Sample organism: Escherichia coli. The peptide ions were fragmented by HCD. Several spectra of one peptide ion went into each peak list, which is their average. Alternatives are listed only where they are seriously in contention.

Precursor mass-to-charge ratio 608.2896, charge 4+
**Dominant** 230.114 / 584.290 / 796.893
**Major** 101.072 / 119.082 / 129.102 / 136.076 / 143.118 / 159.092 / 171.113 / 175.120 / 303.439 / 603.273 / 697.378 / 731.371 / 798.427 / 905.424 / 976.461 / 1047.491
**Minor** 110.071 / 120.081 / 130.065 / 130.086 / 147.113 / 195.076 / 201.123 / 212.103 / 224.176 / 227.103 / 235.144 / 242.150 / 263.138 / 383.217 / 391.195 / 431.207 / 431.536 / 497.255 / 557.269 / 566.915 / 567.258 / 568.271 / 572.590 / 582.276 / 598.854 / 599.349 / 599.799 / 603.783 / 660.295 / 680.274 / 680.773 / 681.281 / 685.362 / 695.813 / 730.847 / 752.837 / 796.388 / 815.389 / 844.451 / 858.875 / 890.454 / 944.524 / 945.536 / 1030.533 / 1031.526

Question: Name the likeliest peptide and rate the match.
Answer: RAEAEKWM[Oxidation]DWANQTLSNAHR
Posterior probability: 98%

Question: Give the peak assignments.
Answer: 175.120 y(1) +R; 383.217 y(3) +AH; 497.255 y(4) +N; 584.290 y(5) +S; 697.378 y(6) +L; 798.427 y(7) +T; 557.269 b(5); 685.362 b(6) +K; 567.258 b(9) 2+ +WM[Oxidation]D; 660.295 b(10) 2+ +W; 695.813 b(11) 2+ +A; 752.837 b(12) 2+ +N; 391.195 y(7)-NH3 2+; 858.875 b(14)-NH3 2+; 603.783 precursor-H2O 4+; 101.072 immonium Q; 110.071 immonium H; 159.092 immonium W

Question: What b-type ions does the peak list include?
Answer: b5, b6, b9, b10, b11 and b12.

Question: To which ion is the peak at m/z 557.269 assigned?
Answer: Ion b(5) is the peak at m/z 557.269: the first 5 residues (RAEAE), charge 1+.

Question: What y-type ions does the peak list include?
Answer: y1, y3, y4, y5, y6 and y7.